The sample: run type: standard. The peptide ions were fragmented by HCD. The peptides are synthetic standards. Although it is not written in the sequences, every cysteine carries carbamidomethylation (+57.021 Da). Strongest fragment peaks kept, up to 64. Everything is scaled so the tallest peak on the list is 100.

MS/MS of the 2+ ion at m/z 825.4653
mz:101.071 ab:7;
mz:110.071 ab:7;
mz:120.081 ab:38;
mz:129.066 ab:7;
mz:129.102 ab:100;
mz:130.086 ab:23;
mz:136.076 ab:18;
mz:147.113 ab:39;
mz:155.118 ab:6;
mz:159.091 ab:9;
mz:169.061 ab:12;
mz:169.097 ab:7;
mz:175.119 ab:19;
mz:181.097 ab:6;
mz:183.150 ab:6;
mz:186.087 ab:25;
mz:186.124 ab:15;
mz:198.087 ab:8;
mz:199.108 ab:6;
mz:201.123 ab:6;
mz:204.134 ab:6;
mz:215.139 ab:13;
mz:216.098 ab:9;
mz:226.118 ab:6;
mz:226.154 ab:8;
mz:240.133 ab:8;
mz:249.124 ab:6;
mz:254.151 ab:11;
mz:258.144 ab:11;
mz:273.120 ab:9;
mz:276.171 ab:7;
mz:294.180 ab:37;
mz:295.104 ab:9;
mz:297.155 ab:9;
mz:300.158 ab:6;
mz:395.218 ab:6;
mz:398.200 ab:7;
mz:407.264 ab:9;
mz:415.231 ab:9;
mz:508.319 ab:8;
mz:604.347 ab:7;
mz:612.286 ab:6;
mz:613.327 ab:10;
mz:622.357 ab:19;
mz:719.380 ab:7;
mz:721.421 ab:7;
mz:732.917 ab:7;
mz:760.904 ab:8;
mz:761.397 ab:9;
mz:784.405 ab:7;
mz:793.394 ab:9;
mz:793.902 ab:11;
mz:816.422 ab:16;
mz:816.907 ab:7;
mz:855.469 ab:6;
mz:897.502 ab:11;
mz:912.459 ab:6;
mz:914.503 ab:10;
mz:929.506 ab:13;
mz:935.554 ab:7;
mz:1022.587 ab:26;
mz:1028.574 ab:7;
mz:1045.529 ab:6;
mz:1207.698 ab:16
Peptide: GQSGLGKSTLVNTLFK [99%]
Modifications: none; Theoretical neutral mass: 1648.9148 Da; Precursor mass error: +0.7 ppm; Intensity explained: 64%; Bonds covered: 12 of 15
Peak annotations:
129.102,y1-H2O
147.113,y1
120.081,F immonium
294.180,y2
1022.587,y9
186.087,b2
130.086,y1-NH3
622.357,y5
816.422,b9
1207.698,y11
186.124,GK internal
215.139,TL internal
929.506,b10
169.061,b2-NH3
258.144,SGL internal
613.327,b13-H2O++
216.098,QS internal
273.120,b3
407.264,y3
240.133,SGL-H2O internal
198.087,QS-H2O internal
508.319,y4
101.071,Q immonium
1028.574,b11
935.554,y8
276.171,y2-H2O
732.917,y14++
721.421,y6
604.347,y11++